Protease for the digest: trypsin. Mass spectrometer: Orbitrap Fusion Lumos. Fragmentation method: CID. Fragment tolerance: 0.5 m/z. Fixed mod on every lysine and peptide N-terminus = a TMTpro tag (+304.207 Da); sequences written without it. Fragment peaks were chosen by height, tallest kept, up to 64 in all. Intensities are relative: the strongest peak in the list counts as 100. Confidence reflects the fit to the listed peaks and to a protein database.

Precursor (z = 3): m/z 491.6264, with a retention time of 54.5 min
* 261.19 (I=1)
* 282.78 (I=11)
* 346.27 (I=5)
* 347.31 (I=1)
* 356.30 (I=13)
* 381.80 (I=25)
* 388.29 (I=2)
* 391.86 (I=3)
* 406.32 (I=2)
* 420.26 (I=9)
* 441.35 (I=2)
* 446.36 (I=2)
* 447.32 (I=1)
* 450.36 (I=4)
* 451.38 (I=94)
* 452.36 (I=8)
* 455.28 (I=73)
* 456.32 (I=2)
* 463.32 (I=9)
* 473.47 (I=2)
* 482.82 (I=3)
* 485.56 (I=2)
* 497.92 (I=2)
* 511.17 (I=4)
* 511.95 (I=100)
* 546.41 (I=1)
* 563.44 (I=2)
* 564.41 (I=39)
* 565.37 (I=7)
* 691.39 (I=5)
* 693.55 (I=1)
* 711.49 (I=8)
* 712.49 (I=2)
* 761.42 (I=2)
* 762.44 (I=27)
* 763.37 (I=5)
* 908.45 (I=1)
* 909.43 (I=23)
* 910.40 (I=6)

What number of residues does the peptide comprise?
7 residues long.

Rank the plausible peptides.
EQEAFIK - 0.99

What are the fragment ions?
| m/z | ion |
|---|---|
| 282.78 | y2^2 |
| 346.27 | b3^2 |
| 356.30 | y3^2 |
| 381.80 | b4^2 |
| 391.86 | y4^2 |
| 451.38 | y1 |
| 452.36 | y1 isotope |
| 455.28 | b5^2 |
| 511.95 | b6^2 |
| 564.41 | y2 |
| 565.37 | y2 isotope |
| 691.39 | b3 |
| 711.49 | y3 |
| 712.49 | y3 isotope |
| 762.44 | b4 |
| 763.37 | b4 isotope |
| 909.43 | b5 |
| 910.40 | b5 isotope |

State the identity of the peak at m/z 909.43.
m/z 909.43 = b5; the first 5 residues (EQEAF), charge 1+.

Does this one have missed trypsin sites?
Missed sites: 0.

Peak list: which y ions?
y1, y2, y3 and y4.

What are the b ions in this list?
b3, b4, b5 and b6.